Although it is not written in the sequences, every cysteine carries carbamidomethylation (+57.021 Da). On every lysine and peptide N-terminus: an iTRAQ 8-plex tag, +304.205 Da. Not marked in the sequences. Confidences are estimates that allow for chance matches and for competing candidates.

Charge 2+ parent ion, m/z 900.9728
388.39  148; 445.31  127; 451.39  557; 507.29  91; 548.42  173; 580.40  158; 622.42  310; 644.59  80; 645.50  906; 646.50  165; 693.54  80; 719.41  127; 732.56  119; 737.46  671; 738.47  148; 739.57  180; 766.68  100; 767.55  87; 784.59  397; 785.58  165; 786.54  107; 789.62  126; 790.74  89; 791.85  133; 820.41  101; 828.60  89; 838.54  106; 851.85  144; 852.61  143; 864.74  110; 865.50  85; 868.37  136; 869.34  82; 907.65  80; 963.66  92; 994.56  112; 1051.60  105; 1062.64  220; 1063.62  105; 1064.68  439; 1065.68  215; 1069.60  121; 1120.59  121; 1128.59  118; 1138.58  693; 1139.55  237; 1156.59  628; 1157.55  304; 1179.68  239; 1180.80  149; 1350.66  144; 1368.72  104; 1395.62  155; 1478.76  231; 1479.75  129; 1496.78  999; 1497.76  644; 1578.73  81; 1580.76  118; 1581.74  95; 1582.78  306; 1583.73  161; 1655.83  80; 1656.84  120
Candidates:
1. TSEDTSSGSPPK, 99%
Molecular formula: C61[13C]14H125N19[15N]2O29 | Precursor error: -2.9 ppm | Share of listed intensity explained: 53% | From protein: Apoptosis inhibitor 5 (Api5, B1WC49) | Stretches of unproven order: S2-E3
Peak identities:
388.39  148 "unassigned"; 445.31  127 "unassigned"; 451.39  557 "y1"; 507.29  91 "unassigned"; 548.42  173 "y2"; 580.40  158 "unassigned"; 622.42  310 "b3"; 644.59  80 "unassigned"; 645.50  906 "y3"; 646.50  165 "y3 M+1"; 693.54  80 "unassigned"; 719.41  127 "b4-18"; 732.56  119 "y4"; 737.46  671 "b4"; 738.47  148 "b4 M+1"; 739.57  180 "unassigned"; 766.68  100 "unassigned"; 767.55  87 "unassigned"; 784.59  397 "unassigned"; 785.58  165 "unassigned"; 786.54  107 "unassigned"; 789.62  126 "y5"; 790.74  89 "unassigned"; 791.85  133 "unassigned"; 820.41  101 "b5-18"; 828.60  89 "unassigned"; 838.54  106 "b5"; 851.85  144 "unassigned"; 852.61  143 "unassigned"; 864.74  110 "unassigned"; 865.50  85 "unassigned"; 868.37  136 "unassigned"; 869.34  82 "unassigned"; 907.65  80 "unassigned"; 963.66  92 "y7"; 994.56  112 "b7-18"; 1051.60  105 "b8-18"; 1062.64  220 "unassigned"; 1063.62  105 "unassigned"; 1064.68  439 "y8"; 1065.68  215 "y8 M+1"; 1069.60  121 "b8"; 1120.59  121 "unassigned"; 1128.59  118 "a9"; 1138.58  693 "b9-18"; 1139.55  237 "b9-18 M+1"; 1156.59  628 "b9"; 1157.55  304 "b9 M+1"; 1179.68  239 "y9"; 1180.80  149 "y9 M+1"; 1350.66  144 "b11"; 1368.72  104 "unassigned"; 1395.62  155 "y11"; 1478.76  231 "unassigned"; 1479.75  129 "unassigned"; 1496.78  999 "unassigned"; 1497.76  644 "unassigned"; 1578.73  81 "unassigned"; 1580.76  118 "unassigned"; 1581.74  95 "unassigned"; 1582.78  306 "unassigned"; 1583.73  161 "unassigned"; 1655.83  80 "unassigned"; 1656.84  120 "unassigned"

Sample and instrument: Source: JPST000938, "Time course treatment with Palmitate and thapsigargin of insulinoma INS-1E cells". The sample comes from Rattus rattus. Conditions of this sample: material: INS-1E insulinoma cells; strain: INS-1E. For digestion, trypsin was used. The mass spectrometer used was LTQ Orbitrap Velos, with CID as the fragmentation method. MS2 resolution: low (0.5 m/z tolerance).